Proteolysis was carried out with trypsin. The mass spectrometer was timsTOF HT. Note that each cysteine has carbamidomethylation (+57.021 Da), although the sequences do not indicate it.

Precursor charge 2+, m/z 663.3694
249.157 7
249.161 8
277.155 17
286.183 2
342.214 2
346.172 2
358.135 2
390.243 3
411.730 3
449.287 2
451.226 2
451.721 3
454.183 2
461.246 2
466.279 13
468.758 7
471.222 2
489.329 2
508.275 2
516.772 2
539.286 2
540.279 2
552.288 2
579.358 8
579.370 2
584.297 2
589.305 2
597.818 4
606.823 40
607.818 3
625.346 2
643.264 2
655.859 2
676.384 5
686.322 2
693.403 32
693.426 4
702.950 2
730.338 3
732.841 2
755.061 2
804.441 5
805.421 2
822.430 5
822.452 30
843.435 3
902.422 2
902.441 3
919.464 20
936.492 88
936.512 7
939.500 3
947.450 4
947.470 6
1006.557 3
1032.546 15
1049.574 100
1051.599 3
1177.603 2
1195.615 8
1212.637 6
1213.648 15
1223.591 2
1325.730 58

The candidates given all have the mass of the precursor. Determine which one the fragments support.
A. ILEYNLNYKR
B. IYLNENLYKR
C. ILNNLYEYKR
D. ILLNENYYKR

B, that is, IYLNENLYKR.

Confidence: very high, 99%
Interpreted peaks: a2 (249.16) | b2 (277.16) | y2-NH3 (286.18) | int(NEN) (358.14) | b3 (390.24) | y6(2+) (411.73) | y3 (466.28) | int(LNEN) (471.22) | y8-NH3(2+) (516.77) | y4 (579.36) | y9-H2O(2+) (597.82) | y9(2+) (606.82) | y5-NH3 (676.38) | y5 (693.40) | b6-NH3 (730.34) | y6-H2O (804.44) | y6-NH3 (805.42) | y6 (822.45) | b7-NH3 (843.44) | y7-NH3 (919.46) | y7 (936.49) | y8-NH3 (1032.55) | y8 (1049.57) | y9-NH3 (1195.62) | y9 (1212.64) | precursor (1325.73)